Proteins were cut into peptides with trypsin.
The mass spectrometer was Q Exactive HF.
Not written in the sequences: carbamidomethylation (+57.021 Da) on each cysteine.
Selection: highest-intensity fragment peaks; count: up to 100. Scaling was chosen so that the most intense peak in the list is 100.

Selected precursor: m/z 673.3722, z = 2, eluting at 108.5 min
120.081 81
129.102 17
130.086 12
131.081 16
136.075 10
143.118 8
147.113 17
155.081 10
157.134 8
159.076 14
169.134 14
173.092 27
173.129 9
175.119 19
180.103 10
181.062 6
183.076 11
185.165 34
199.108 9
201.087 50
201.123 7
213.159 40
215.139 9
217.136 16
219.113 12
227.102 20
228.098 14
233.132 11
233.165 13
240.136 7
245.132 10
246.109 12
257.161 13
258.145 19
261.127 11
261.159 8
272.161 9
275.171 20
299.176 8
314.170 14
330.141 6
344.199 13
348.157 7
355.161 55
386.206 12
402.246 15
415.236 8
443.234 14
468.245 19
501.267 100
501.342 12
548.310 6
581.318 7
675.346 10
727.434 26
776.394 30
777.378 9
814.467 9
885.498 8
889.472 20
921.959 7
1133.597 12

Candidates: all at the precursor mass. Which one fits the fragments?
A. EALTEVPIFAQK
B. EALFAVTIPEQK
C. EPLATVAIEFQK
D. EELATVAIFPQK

Chosen: B (EALFAVTIPEQK).

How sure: 99%
Fragment annotation: 147.113 (y1 +K); 275.171 (y2 +Q); 501.267 (y4 +PE); 814.467 (y7 +VTI); 885.498 (y8 +A); 201.087 (b2 +EA); 314.170 (b3 +L); 129.102 (y1-H2O); 130.086 (y1-NH3); 257.161 (y2-H2O); 258.145 (y2-NH3); 386.206 (y3-H2O); 183.076 (b2-H2O); 443.234 (b4-H2O); 173.092 (a2); 272.161 (int(AVT)); 355.161 (int(PEQ)); 468.245 (int(IPEQ)); 120.081 (imm(F))